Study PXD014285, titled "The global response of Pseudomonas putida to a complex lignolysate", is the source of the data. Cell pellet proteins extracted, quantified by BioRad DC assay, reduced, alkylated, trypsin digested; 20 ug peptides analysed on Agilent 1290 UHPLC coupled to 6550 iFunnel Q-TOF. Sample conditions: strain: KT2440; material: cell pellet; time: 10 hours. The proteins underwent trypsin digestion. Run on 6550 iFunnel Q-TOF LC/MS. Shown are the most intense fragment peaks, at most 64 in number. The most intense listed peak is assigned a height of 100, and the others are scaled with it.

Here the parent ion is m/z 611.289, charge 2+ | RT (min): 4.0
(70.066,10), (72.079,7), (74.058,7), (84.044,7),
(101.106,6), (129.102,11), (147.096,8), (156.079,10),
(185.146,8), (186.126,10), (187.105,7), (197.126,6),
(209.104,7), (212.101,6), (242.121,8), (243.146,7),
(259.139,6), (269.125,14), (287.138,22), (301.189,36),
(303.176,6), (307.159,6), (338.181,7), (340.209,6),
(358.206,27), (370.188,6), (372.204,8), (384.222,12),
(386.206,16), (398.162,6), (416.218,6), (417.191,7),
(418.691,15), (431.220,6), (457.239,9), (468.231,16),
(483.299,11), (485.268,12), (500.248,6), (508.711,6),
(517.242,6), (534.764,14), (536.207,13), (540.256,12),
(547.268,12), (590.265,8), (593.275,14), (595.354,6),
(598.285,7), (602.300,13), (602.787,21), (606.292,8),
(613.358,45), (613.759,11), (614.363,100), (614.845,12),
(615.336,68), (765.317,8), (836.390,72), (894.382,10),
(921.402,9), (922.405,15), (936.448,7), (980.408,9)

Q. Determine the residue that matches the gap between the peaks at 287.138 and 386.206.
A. Subtraction gives 99.068, which matches the residue mass of valine (V) (99.068).

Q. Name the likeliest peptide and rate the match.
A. GAGTVPDAHDPGK - confident

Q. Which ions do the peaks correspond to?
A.
| m/z | ion |
|---|---|
| 70.066 | imm. P |
| 72.079 | imm. V |
| 101.106 | imm. K |
| 129.102 | y1-H2O |
| 187.105 | y2-NH3 |
| 259.139 | a4 |
| 269.125 | b4-H2O |
| 287.138 | b4 |
| 301.189 | y3 |
| 358.206 | a5 |
| 386.206 | b5 |
| 416.218 | y4 |
| 418.691 | y8(2+) |
| 468.231 | y9(2+) |
| 547.268 | y11(2+) |
| 598.285 | b7 |
| 602.300 | prec-H2O(2+) |
| 602.787 | prec-NH3(2+) |
| 606.292 | y6-H2O |
| 836.390 | y8 |
| 921.402 | b10 |